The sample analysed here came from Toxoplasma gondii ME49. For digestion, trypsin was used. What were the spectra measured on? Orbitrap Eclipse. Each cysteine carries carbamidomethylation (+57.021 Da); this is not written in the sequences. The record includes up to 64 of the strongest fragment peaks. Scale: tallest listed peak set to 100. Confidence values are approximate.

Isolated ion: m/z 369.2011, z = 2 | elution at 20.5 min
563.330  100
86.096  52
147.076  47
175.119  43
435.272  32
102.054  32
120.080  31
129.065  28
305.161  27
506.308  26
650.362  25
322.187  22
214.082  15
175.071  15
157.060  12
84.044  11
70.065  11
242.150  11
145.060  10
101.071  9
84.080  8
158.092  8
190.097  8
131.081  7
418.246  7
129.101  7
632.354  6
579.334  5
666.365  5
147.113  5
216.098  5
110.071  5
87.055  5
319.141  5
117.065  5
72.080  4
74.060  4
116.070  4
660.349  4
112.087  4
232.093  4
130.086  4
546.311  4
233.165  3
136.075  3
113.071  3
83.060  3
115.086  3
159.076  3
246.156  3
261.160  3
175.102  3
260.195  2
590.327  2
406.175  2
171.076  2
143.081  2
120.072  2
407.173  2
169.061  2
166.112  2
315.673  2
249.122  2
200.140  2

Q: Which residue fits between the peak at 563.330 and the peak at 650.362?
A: Here the gap is 87.032, a match for serine (S) with its residue mass of 87.032.

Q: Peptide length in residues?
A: 7 residues in total.

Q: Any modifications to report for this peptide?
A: None to report.

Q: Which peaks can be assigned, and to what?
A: y1 +R = 175.119, y2 +F = 322.187, y3 +L = 435.272, y4 +A = 506.308, y5 +G = 563.330, y6 +S = 650.362, b2 +SS = 175.071, b3 +G = 232.093, y1-NH3 = 158.092, y2-NH3 = 305.161, y3-NH3 = 418.246, y6-H2O = 632.354, b2-H2O = 157.060, b3-H2O = 214.082, a2 = 147.076, internal GA-CO = 101.071, internal SG-CO = 117.065, internal GA = 129.065, internal SG = 145.060, internal SGA = 216.098, internal LF-CO = 233.165, internal GAL = 242.150, internal LF = 261.160, L/I immonium = 86.096, R-NH3 immonium = 112.087, F immonium = 120.080

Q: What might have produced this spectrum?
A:
#1 SSGALFR | 99%

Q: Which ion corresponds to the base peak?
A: m/z 563.330 is y5: the last 5 residues (GALFR), charge 1+.

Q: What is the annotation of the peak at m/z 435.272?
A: The ion at m/z 435.272 is y3, corresponding to the last 3 residues (LFR), charge 1+.

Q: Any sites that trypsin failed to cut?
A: The peptide contains none.